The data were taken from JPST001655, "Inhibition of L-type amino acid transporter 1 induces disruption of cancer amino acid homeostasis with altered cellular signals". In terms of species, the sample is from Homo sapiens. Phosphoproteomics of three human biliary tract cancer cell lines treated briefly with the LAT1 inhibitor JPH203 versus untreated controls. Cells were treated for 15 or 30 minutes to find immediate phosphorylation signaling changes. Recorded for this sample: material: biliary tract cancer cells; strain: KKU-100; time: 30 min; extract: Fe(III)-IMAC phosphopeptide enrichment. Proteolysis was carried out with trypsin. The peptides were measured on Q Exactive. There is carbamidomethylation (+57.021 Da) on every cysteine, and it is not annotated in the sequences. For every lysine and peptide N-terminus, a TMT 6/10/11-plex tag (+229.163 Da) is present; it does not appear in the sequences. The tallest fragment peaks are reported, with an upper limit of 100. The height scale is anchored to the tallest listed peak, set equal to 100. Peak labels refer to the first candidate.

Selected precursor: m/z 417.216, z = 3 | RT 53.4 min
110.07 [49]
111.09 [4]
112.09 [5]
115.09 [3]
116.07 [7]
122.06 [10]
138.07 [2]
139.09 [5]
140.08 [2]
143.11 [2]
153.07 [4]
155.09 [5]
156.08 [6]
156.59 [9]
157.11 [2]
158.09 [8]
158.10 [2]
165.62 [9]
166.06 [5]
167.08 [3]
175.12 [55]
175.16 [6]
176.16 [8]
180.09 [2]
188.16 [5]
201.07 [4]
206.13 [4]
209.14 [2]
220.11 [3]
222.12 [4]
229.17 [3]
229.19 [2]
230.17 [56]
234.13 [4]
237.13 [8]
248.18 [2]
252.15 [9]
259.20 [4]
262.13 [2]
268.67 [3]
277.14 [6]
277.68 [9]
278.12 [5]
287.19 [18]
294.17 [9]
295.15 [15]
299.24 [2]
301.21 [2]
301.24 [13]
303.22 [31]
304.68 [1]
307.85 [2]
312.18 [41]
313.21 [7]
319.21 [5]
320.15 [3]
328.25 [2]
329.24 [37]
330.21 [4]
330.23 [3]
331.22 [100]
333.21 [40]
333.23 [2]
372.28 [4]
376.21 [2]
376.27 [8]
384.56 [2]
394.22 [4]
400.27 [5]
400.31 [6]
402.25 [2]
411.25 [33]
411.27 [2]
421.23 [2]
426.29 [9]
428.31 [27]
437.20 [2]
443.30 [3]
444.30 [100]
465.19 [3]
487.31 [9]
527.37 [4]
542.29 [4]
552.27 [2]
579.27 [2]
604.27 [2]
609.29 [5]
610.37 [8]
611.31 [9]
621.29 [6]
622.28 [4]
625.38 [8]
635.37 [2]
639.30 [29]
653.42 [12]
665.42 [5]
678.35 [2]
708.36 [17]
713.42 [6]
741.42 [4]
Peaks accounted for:
b2+ 444.30
b1+ 331.22
cleaved tag 230.17
y1+ 175.12
imm. H 110.07
y2+ 312.18
y3+ 411.25
a1+ 303.22
y2-NH3+ 295.15
y2++ 156.59
y5-H3PO4+ 611.31
b2-H2O+ 426.29
y2-H2O+ 294.17
y1-NH3+ 158.09
internal VH 237.13
b4-H3PO4+ 610.37
imm. R-NH3 112.09
y3-NH3+ 394.22
b5-H3PO4+ 741.42
y4+ 542.29
y3++ 206.13
y1-H2O+ 157.11
internal VH-CO 209.14
precursor-H3PO4+++ 384.56
Match: TLPS(+79.97)MVHR
Est. probability: 0.99
Modified residues: phosphorylation on S4
Chemical formula: C48[13C]4H90N14[15N]O16PS
Calculated monoisotopic mass: 1248.6253 Da
Bonds covered: 6 of 7
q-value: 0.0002
Protein match: ADP-ribosylation factor GTPase-activating protein 1 (ARFGAP1, Q8N6T3)
Organism: Homo sapiens